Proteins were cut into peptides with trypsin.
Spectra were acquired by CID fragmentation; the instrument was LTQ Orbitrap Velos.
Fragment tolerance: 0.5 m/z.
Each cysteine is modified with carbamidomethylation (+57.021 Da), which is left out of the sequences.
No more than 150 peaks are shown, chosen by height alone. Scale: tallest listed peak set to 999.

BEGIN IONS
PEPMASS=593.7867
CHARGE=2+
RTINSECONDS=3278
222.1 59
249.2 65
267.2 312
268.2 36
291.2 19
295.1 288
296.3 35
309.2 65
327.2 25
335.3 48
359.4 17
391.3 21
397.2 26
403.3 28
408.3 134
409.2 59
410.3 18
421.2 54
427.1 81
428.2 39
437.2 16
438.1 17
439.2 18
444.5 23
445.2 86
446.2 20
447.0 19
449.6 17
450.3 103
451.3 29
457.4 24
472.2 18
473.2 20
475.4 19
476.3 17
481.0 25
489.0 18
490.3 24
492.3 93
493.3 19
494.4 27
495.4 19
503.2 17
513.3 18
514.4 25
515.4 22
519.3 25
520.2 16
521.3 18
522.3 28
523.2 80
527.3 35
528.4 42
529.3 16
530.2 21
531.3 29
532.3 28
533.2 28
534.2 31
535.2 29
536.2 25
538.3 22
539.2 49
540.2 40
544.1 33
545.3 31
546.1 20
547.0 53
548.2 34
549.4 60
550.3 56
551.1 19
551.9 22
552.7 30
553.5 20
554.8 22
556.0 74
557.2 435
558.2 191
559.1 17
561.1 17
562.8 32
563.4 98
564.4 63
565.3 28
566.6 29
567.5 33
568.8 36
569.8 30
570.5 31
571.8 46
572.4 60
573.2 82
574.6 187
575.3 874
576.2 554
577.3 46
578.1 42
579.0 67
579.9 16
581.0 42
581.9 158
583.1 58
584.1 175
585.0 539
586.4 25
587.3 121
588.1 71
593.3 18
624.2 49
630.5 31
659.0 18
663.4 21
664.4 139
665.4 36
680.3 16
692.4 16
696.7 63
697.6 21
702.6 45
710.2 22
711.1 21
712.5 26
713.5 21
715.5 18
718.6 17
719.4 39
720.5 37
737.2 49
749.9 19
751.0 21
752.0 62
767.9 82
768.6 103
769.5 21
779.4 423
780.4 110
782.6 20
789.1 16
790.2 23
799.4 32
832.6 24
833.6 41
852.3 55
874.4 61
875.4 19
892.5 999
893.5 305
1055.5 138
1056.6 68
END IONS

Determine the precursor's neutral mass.
1185.559 Da, which is the difference m/z − 1.00728 multiplied by 2.

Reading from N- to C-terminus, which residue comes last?
Lysine, K.

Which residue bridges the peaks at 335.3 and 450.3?
The gap comes to 115.0. The residue that fits is aspartate (D), residue mass 115.0.

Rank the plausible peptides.
MYLDTIDTSK [very high]

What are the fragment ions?
267.2 a2; 295.1 b2; 335.3 y3; 408.3 b3; 450.3 y4; 451.3 y4 iso1; 523.2 b4; 563.4 y5; 585.0 precursor-H2O²⁺; 624.2 b5; 664.4 y6; 665.4 y6 iso1; 719.4 b6-H2O; 779.4 y7; 780.4 y7 iso1; 852.3 b7; 892.5 y8; 893.5 y8 iso1; 1055.5 y9; 1056.6 y9 iso1

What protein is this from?
Chaperonin GroEL (groEL, P0C923), residues 422 to 431.